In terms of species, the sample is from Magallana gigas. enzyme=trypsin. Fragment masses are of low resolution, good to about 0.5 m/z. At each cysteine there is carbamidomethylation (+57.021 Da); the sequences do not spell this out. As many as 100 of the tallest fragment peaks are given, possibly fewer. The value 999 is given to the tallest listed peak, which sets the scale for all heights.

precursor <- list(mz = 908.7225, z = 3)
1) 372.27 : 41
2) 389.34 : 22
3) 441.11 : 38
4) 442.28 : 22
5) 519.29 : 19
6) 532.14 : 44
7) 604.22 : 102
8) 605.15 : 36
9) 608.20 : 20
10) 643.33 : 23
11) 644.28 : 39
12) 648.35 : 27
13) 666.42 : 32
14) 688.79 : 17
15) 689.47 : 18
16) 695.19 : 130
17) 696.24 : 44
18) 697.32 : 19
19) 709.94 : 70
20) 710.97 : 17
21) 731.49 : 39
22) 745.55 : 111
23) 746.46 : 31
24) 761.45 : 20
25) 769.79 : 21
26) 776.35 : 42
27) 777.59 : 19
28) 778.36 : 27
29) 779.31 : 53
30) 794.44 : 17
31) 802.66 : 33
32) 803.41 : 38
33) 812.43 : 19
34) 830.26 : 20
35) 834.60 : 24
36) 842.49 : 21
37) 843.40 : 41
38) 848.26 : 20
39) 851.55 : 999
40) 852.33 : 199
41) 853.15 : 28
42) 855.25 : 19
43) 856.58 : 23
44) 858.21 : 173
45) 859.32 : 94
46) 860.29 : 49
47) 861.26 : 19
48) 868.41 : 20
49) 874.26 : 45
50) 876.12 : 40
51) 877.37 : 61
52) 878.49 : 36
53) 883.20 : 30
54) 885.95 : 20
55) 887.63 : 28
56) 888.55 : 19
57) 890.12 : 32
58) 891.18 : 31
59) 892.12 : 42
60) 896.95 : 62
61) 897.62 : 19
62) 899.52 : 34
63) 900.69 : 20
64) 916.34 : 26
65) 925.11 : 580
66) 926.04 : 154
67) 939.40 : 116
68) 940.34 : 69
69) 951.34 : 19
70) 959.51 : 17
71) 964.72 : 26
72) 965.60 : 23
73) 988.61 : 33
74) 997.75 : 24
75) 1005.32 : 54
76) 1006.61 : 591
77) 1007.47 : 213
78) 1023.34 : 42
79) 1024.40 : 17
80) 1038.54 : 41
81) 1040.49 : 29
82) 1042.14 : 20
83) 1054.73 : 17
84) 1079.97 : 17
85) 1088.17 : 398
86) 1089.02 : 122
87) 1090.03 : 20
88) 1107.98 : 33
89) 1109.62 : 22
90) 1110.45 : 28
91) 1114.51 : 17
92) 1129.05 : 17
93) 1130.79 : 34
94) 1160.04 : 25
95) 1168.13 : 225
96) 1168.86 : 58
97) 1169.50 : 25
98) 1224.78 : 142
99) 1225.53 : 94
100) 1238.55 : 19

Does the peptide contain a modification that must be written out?
Yes: oxidation on M2.

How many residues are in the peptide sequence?
Residues: 23.

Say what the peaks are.
* 851.55 = y16++
* 1006.61 = y18++
* 925.11 = y17++
* 1088.17 = y19++
* 1168.13 = y20++
* 858.21 = b6-H2O
* 1224.78 = y21++
* 695.19 = b5-H2O
* 745.55 = y14++ or b12-H2O++
* 709.94 = y13++
* 696.24 = b5-H2O 13C
* 532.14 = b4-H2O
* 1023.34 = b7
* 644.28 = y6
* 731.49 = y7
* 666.42 = y12++
* 1024.40 = b7 13C

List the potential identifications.
EM[Oxidation]LCYYFPDASNNDEKSPVSEGR
ID confidence: firm, 99%

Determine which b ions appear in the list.
b7.

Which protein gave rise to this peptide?
Uncharacterized protein (CGI_10006577, K1RC37), residues 520 to 542 (other genes whose proteins hold it: 5).